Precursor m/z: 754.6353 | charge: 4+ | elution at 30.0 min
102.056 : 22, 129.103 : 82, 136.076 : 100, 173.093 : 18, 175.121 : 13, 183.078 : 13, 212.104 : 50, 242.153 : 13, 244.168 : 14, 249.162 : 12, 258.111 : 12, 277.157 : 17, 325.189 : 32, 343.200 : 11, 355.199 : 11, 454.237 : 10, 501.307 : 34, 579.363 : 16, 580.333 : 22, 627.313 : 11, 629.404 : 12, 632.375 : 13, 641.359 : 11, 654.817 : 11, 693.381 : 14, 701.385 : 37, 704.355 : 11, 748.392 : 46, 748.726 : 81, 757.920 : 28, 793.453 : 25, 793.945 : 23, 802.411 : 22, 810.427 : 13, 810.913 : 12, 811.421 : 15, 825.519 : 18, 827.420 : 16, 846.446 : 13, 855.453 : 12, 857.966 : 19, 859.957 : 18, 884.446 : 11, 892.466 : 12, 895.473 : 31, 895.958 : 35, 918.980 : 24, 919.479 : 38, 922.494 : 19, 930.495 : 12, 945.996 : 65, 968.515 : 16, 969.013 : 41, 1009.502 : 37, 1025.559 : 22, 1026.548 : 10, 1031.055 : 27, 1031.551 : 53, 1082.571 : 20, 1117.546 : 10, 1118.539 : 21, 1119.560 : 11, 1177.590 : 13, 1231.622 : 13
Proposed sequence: LQDKVFDYYEEALNQGYNPVKPEKK
How sure: confident, 99%
Formula: C138H207N33O43; Calculated mass: 3014.5026 Da; Precursor error: +3.2 ppm; Explained intensity: 33%; Bond coverage: 12 of 24; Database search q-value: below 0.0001; Protein match: Uncharacterized protein (DEACI_4030, A0A8S0Y0J5); Location: 100-124; Species: Acididesulfobacillus acetoxydans; Measured neutral mass: 3014.512 Da; Residues whose order the peaks leave open: L1-Q2, D3-D7, N14-Q15, G16-N18, P19-V20, P22-K25
Ions assigned: [(501.307, "y4"), (629.404, "y5"), (825.519, "y7"), (580.333, "y10^2"), (701.385, "y12^2"), (757.920, "y13^2"), (793.453, "y14^2"), (857.966, "y15^2"), (922.494, "y16^2"), (242.153, "b2"), (846.446, "b7"), (1009.502, "b8"), (129.103, "y1-H2O"), (343.200, "internal DKV"), (355.199, "internal KPE"), (102.056, "imm E"), (136.076, "imm Y")]

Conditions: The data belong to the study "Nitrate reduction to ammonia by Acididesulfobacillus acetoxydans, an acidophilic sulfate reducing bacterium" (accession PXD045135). Biological source: Acididesulfobacillus acetoxydans. Sample details: strain: DSM 29876; material: cells; medium: anoxic basal medium with glycerol and yeast extract; time: mid-exponential phase; treatment: nitrate as electron acceptor (20 mM nitrate). Digestion enzyme: trypsin. Tandem mass spectra were obtained on Orbitrap Exploris 480 by means of HCD fragmentation.